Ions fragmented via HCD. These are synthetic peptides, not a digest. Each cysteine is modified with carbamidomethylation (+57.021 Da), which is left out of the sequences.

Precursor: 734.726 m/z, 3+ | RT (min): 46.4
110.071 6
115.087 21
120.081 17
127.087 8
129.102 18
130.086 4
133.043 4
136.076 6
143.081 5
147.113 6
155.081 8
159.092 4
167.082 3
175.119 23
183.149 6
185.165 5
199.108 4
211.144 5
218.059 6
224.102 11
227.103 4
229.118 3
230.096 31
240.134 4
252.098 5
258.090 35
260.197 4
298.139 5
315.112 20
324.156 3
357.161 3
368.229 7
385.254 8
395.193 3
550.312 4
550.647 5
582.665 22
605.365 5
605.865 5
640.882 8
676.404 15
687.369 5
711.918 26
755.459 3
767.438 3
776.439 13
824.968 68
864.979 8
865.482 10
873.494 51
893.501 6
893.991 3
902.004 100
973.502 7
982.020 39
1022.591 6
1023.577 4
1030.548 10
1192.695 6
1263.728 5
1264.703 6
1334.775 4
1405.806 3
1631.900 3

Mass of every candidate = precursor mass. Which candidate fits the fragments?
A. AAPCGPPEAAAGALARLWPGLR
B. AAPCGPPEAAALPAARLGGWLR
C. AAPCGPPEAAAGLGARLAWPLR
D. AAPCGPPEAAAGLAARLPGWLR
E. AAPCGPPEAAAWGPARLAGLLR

C
The matched b and y ions number 13 for A, 13 for B, 15 for C, 13 for D and 13 for E.

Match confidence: almost certain, 99%
Peak labels:
  115.087 a2
  127.087 int(GP-CO)
  133.043 imm(C(cam))
  143.081 b2
  155.081 int(GP)
  159.092 imm(W)
  175.119 y1
  183.149 int(PL-CO)
  199.108 int(PE-CO)
  211.144 int(PL)
  218.059 int(CG)
  227.103 int(PE)
  230.096 int(PC-CO)
  240.134 b3
  258.090 int(PC)
  298.139 int(PEA)
  315.112 int(PCG)
  324.156 int(PPE)
  368.229 y3-NH3
  385.254 y3
  395.193 int(PPEA)
  605.365 y11²⁺
  605.865 y11²⁺ 13C
  640.882 y12²⁺
  676.404 y13²⁺
  687.369 y20³⁺
  711.918 y14²⁺
  755.459 y6
  767.438 y15-H2O²⁺
  776.439 y15²⁺
  824.968 y16²⁺
  864.979 y17-NH3²⁺
  865.482 y17-NH3²⁺ 13C
  873.494 y17²⁺
  902.004 y18²⁺
  973.502 y19-NH3²⁺
  982.020 y19²⁺
  1022.591 y9-NH3
  1030.548 y20²⁺
  1192.695 y11-NH3
  1263.728 y12-NH3
  1334.775 y13-NH3
  1405.806 y14-NH3
  1631.900 y16-NH3